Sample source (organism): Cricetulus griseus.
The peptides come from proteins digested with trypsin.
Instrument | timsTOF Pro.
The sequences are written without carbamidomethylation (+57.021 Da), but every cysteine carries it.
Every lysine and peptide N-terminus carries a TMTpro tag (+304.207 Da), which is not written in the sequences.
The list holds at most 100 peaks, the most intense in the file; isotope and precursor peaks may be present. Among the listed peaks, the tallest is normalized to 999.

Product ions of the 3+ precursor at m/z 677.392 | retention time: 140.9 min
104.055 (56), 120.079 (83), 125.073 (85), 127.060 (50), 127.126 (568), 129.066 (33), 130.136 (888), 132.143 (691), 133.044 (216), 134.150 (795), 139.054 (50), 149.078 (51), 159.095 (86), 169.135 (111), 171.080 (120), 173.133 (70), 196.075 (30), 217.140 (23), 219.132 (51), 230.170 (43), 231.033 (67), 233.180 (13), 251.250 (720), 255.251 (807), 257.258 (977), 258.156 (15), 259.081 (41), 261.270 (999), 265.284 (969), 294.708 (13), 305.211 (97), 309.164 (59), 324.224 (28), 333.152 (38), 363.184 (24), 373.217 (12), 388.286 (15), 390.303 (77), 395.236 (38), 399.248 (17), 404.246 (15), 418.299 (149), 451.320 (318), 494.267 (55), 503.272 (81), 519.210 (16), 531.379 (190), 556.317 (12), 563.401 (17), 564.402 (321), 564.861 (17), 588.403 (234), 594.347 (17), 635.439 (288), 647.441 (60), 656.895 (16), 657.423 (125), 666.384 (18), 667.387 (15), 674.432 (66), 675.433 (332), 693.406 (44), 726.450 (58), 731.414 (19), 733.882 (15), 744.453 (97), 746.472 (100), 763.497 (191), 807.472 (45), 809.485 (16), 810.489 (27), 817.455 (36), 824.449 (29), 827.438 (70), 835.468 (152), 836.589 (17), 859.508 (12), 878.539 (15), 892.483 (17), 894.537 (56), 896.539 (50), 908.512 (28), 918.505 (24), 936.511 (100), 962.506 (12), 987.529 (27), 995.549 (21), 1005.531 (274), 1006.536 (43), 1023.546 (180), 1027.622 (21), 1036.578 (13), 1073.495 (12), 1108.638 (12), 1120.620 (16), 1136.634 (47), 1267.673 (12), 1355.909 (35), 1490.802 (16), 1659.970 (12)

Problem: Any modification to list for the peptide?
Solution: Modifications to report: none.

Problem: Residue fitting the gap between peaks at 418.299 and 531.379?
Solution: Gap 113.080: leucine or isoleucine (L/I), residue mass 113.084.

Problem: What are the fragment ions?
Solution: 104.055 [immonium M]; 127.126 [reporter ion]; 130.136 [reporter ion]; 132.143 [reporter ion]; 133.044 [immonium C(cam)]; 134.150 [reporter ion]; 305.211 [tag ion]; 390.303 [a1]; 418.299 [b1]; 451.320 [y1]; 531.379 [b2]; 564.402 [y2]; 588.403 [b3]; 635.439 [y3]; 647.441 [a4]; 657.423 [b4-18]; 675.433 [b4]; 746.472 [y4-17]; 763.497 [y4]; 807.472 [a5]; 817.455 [b5-18]; 835.468 [b5]; 894.537 [y5]; 908.512 [a6]; 918.505 [b6-18]; 936.511 [b6]; 995.549 [a7]; 1005.531 [b7-18]; 1006.536 [b7-18 iso1]; 1023.546 [b7]; 1108.638 [a8]; 1136.634 [b8]; 1267.673 [b9]

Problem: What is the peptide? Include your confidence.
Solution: ILGSCTSLMQAIK
Confidence in the match: 99%

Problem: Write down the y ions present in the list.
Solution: y1, y2, y3, y4 and y5.

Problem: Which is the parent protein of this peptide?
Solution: Huntingtin-interacting protein 1 (I79_007259, G3HA18), residues 874 to 886 (not unique: other genes encoding it, 3).